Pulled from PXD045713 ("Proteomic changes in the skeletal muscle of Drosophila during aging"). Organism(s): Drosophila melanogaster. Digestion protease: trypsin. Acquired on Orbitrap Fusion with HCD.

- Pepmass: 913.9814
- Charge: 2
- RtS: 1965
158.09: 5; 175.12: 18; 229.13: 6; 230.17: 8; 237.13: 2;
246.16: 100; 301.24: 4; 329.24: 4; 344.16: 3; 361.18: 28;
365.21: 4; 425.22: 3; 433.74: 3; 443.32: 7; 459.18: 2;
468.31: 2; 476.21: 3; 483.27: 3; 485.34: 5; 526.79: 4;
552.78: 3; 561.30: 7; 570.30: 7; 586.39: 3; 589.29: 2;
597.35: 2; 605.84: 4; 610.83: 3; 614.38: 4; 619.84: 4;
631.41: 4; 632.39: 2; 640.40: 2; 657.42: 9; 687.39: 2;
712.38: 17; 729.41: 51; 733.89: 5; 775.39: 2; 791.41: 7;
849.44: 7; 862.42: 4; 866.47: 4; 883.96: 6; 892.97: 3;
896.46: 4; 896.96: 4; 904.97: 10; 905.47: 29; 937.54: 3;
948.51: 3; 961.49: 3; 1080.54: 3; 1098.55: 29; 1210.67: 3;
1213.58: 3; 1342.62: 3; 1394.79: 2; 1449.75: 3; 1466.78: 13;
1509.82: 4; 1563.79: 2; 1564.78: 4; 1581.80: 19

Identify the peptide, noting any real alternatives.
[TMT6plex]-VREDHVSSVLDDAR
Certainty: very strong, 99%

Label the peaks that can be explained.
y1-NH3 at 158.09, y1 at 175.12, y2-NH3 at 229.13, intact tag at 230.17, internal-HV at 237.13, y2 at 246.16, a1 at 301.24, b1 at 329.24, y3-NH3 at 344.16, y3 at 361.18, y4-NH3 at 459.18, b2-NH3 at 468.31, y4 at 476.21, b2 at 485.34, b7 2+ at 526.79, b8-H2O 2+ at 561.30, b8 2+ at 570.30, a3 at 586.39, y5 at 589.29, b3-NH3 at 597.35, b9-H2O 2+ at 610.83, b3 at 614.38, b9 2+ at 619.84, b4-NH3 at 712.38, b4 at 729.41, b11 2+ at 733.89, y7 at 775.39, b12 2+ at 791.41, b5-NH3 at 849.44, y8 at 862.42, b5 at 866.47, parent-H2O 2+ at 904.97, parent-NH3 2+ at 905.47, b6-NH3 at 948.51, y9 at 961.49, y10-H2O at 1080.54, y10 at 1098.55, y11 at 1213.58, y12 at 1342.62, b11-NH3 at 1449.75, b11 at 1466.78, b12-H2O at 1563.79, b12-NH3 at 1564.78, b12 at 1581.80

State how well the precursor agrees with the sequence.
m/z calculated: 913.9815. Resulting error: -0.2 ppm.

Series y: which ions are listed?
y1, y2, y3, y4, y5, y7, y8, y9, y10, y11 and y12.

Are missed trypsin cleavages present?
1: after R2.